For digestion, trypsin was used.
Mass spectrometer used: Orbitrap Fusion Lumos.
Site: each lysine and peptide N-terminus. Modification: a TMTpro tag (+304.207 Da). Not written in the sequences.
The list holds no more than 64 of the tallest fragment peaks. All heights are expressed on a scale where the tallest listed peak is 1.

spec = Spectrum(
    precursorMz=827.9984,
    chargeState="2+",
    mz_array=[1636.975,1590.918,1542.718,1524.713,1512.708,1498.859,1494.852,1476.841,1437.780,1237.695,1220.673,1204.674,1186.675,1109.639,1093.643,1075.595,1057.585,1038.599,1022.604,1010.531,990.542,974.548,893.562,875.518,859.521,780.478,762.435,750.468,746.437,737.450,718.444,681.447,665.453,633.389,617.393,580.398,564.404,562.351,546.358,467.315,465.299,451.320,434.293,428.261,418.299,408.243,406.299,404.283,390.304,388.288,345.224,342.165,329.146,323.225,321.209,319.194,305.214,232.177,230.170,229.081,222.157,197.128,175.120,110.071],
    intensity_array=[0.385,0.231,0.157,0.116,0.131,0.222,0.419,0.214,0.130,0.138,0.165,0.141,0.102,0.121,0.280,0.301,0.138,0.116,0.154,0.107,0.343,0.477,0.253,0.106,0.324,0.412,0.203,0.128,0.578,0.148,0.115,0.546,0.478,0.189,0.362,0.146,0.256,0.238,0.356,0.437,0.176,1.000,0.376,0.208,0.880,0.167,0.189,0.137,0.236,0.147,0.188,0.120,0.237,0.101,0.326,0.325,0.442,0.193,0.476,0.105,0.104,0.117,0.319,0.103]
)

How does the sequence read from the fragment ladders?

A precursor at m/z 827.9984 with charge 2+ means a neutral mass of 1653.982 Da.

y ladder (C-terminus first), start = water + proton (19.018):
y1 451.320: +432.302 = K(+304.21)
y3 665.453: +214.133 = a mass that would fit L/I + T
y4 780.478: +115.025 = D
y5 893.562: +113.084 = L/I
y6 1022.604: +129.042 = E
y7 1109.639: +87.035 = S
y8 1237.695: +128.056 = Q
The whole peptide (MH+) lies 417.29 above the last y ion, matching L/I with the terminal +304.21

b series from the N-terminal end, starting value H+ (1.007):
b1 418.299: +417.292 = L/I with the terminal +304.21
b2 546.358: +128.059 = Q
b3 633.389: +87.031 = S
b4 762.435: +129.046 = E
b5 875.518: +113.083 = L/I
b6 990.542: +115.024 = D
b8 1204.674: +214.132 = a mass that would fit L/I + T
From the last b ion to the whole peptide (MH+ - H2O): 432.30 = K(+304.21)

Result: LQSELD[214.132 Da]K, incomplete where a mass is shown. Each L may be isoleucine.

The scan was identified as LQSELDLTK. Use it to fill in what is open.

LT accounts for the 214.132 gap (calc. 214.132).
Calculated mass 1653.980 Da; observed 1653.982 Da.

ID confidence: very likely, 95%
Matched peaks:
y1+	451.320
b1+	418.299
y3+	665.453
cleaved tag	305.214
y4+	780.478
y1-NH3+	434.293
b2+	546.358
b6+	990.542
y5+	893.562
a1+	390.304
b4+	762.435
b3+	633.389
y8-NH3+	1220.673
y6+	1022.604
b8+	1204.674
y8+	1237.695
y7+	1109.639
b5+	875.518